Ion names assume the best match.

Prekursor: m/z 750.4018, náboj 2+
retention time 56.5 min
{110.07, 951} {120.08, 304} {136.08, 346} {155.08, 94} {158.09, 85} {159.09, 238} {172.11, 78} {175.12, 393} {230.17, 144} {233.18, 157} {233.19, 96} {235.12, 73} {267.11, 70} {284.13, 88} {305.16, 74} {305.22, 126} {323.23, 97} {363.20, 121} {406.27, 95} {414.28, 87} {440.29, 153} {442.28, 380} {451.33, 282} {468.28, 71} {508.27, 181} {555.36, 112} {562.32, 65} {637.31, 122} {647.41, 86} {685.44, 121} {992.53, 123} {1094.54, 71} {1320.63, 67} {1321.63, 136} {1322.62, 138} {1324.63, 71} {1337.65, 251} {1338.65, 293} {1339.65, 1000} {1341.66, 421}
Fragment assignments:
m/z 120.08: imm. F
m/z 158.09: y(1)-NH3+
m/z 159.09: imm. W
m/z 175.12: y(1)+
m/z 305.16: y(2)-NH3+
m/z 305.22: whole tag
m/z 406.27: b(1)+
m/z 508.27: y(3)+
m/z 637.31: y(4)+
m/z 647.41: b(3)+
m/z 992.53: b(6)+
m/z 1094.54: y(8)+
Suggested sequence: [+304.2071]-TLQSEEWFR [99%]
Elemental formula: C62[13C]7H103N15[15N]2O20
Precursor error: +10.0 ppm
Intensity explained: 24%
Bonds covered: 5 of 8
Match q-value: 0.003
From protein: Neurofilament heavy polypeptide (Nefh, P19246)
Species: Mus musculus
Observed mass: 1498.789 Da
Cleavage: one end was not made by the enzyme
Order not shown by the fragments: L2-Q3, S4-E5, W7-F8

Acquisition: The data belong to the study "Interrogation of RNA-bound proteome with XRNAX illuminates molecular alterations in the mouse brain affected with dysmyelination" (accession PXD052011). Sample origin: Mus musculus. Trizol phase separation; XRNAX interphase extraction after 254 nm UV crosslinking, silica purification, RNase A; trypsin digestion, on-column TMT labelling, high-pH fractionation; nano-LC PepMap C18, Q Exactive HF-X, HCD, data-dependent acquisition. Conditions of this sample: material: whole brain. The protein sample was treated with trypsin for digestion. Mass spectrometer Q Exactive HF-X, fragmentation HCD.